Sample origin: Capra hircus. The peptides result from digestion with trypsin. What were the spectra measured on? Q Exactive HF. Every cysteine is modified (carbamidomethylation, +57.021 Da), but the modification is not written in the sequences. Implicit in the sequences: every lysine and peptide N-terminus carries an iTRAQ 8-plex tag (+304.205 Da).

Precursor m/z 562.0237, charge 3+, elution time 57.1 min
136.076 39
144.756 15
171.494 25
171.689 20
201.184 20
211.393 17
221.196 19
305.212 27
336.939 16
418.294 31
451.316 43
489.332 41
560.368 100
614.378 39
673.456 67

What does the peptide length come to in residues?
Residues: 10.

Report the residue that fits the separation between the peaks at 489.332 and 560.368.
The spacing comes out at 71.036. That corresponds to alanine (A), residue mass 71.037.

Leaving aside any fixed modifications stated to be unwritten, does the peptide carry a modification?
No reportable modification.

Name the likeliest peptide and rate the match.
IAAILQGVYK, very strong, 99%

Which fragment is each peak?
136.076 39 Imm-Y
144.756 15 ?
171.494 25 ?
171.689 20 ?
201.184 20 ?
211.393 17 ?
221.196 19 ?
305.212 27 intact tag
336.939 16 ?
418.294 31 b1
451.316 43 y1
489.332 41 b2
560.368 100 b3
614.378 39 y2
673.456 67 b4

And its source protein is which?
Acyl-CoA dehydrogenase family member 10 (LOC102181144, A0A452FCA8), residues 558 to 567.